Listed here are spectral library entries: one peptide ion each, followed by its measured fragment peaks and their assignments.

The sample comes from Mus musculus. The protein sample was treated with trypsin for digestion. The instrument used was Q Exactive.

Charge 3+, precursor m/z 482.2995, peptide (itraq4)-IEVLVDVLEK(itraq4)
101.071 3
102.055 4 imm(E)
110.071 13
120.081 42
129.065 3
130.065 3
136.076 6
145.108 18 tag ion
145.114 2
159.092 9
163.119 2
169.133 3
170.060 2
175.087 2
175.119 10
181.060 2
183.149 5
185.165 8 int VL-CO
186.087 3
187.108 16 int VD-CO
197.128 3
201.123 4 int EV-CO
211.143 4
213.159 5 int VL
215.103 12 int VD
215.139 6 int LE-CO
226.082 2
228.182 4
229.118 2 int EV
230.198 5 a1
234.124 5
243.133 3 int LE
246.156 3
246.193 4
258.193 11 b1
267.173 3 y3++
268.164 3
269.150 2
287.138 2
289.211 5
291.214 94 y1
292.177 4
301.199 4
304.176 3
315.214 2
318.172 2
328.186 4 int LVD
343.222 4
345.225 4
348.235 2
359.242 2 a2
362.252 14
373.737 2
374.216 3
379.212 3
385.232 2
387.235 40 b2
390.283 4
402.246 43 y2-H2O
404.298 7
418.253 4
420.257 77 y2
428.299 8
430.242 2
454.278 5
458.309 13 a3
461.318 5
474.264 6
484.301 5
485.314 3
486.304 100 b3
490.262 4
497.320 3
502.336 2
513.291 2
515.331 3 y3-H2O
516.277 2
517.382 2
527.368 11
531.338 2
533.341 59 y3
548.330 7
567.360 2
571.392 6 a4
589.331 4
597.383 4
599.388 78 b4
603.305 7
605.306 2
632.410 9 y4
662.374 2
698.457 13 b5
702.419 6
717.346 7
737.507 2
747.437 13 y5
811.479 3
812.477 6
813.484 69 b6
912.554 2 b7
Probability correct: 0.99

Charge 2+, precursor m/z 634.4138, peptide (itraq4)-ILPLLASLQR
100.943 2
100.966 2
102.718 2
103.424 2
110.071 2
120.081 6
129.102 3
132.354 2
136.075 7
145.109 25 tag ion
154.305 2
159.091 4
163.119 3
164.920 5
175.119 13 y1
175.126 4
178.378 3
181.796 2
183.149 6 int LP-CO
190.053 4
192.930 4
209.691 3
211.144 7 int LP
218.490 3
228.051 3
229.118 3
230.198 11 a1
258.193 25 b1
286.151 4 y2-NH3
291.215 26
308.172 3
353.883 4
371.279 5 b2
393.756 3
395.266 4 int PLLA
404.300 4
404.784 3
406.241 4
410.431 3
412.476 3
574.332 10 y5
594.305 3
667.394 4
687.417 11 y6
760.270 3
800.501 8 y7
880.528 4 y8-NH3
897.551 100 y8
1010.636 37 y9
1026.704 3
1123.716 24
Probability correct: 0.99

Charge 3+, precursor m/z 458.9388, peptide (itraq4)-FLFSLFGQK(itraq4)
101.071 1 imm(Q)
103.054 1
110.071 1
113.013 1
120.081 100 imm(F)
124.178 1
129.066 2
134.590 1
136.075 1
143.103 2
143.109 3
143.118 2
145.108 12 tag ion
154.047 4
158.092 2 int GQ-CO
159.091 2
163.119 2
174.026 1
175.119 8
177.102 2 int FG-CO
180.525 1
185.165 1
186.087 2 int GQ
187.628 1
189.720 1
201.136 3
201.627 3 y2-NH3++
205.097 4 int FG
221.084 2
221.624 3
226.118 5
228.182 4
230.199 2
231.112 2
232.144 2
246.194 2
258.054 3
258.194 4
259.180 5
264.183 5 a1
275.092 2
289.213 12
291.214 41 y1
292.177 21 b1
301.198 2
319.693 2
322.187 2
345.225 2
377.267 3 a2
401.263 6 y2-H2O
402.247 19 y2-NH3
402.295 2
405.261 21 b2
412.158 3
419.274 5 y2
428.299 3
441.258 3
445.324 2
474.291 3
476.295 58 y3
486.364 2
524.335 12 a3
552.331 22 b3
556.358 5
611.370 2 a4
620.351 3
621.352 46 b4-H2O
623.363 17 y4
639.360 11 b4
734.439 7 b5-H2O
752.441 2 b5
941.945 2
Probability correct: 0.99

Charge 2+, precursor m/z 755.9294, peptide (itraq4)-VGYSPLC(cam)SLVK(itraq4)
101.071 5
102.055 6
110.071 34
120.081 19
124.087 6
133.043 6 imm(C(cam))
136.076 28 imm(Y)
145.108 51 tag ion
149.619 8
149.642 7
155.082 4
159.092 7
163.118 8
169.097 4
169.133 5
175.119 23
183.149 9
185.092 7
188.150 4
197.129 8
201.123 6
211.144 7
212.104 7
213.087 5
216.145 9
216.182 10 a1
226.118 4
227.102 5
228.181 8
233.129 4
244.178 11 b1
246.156 4
246.194 4
258.193 9
259.153 16
270.108 4
272.172 6
273.168 5
274.151 6
286.151 21
288.202 6
291.215 100 y1
298.176 5 int SPL
301.198 10 b2
315.214 5
329.230 8
361.153 5 int LC(cam)S
370.256 7
371.174 6 int PLC(cam)
372.237 6
378.247 8
386.251 13
387.189 9
388.268 10
390.283 35 y2
398.251 14
399.717 5
402.247 7
404.299 7
412.267 41
430.278 24
436.267 25 a3
443.730 4
458.206 6 int SPLC(cam)
464.262 14 b3
473.283 26
475.264 4
475.299 4
478.242 9
485.321 8
487.246 5
501.309 5
501.354 5
503.367 13 y3
511.336 21
523.300 5 a4
529.347 11
533.283 15 b4-H2O
547.330 4
551.295 18 b4
553.280 4
571.287 5 int PLC(cam)SL
572.390 5 y4-H2O
588.309 9
590.400 11 y4
642.234 4
645.316 4
652.416 4
670.228 6
746.935 5
750.429 12 y5
761.429 5 b6
773.378 7
960.570 17 y7
1008.499 4 b8
1047.601 12 y8
1121.594 7
1139.645 12
1267.679 8 y10
1366.760 13
Probability correct: 0.99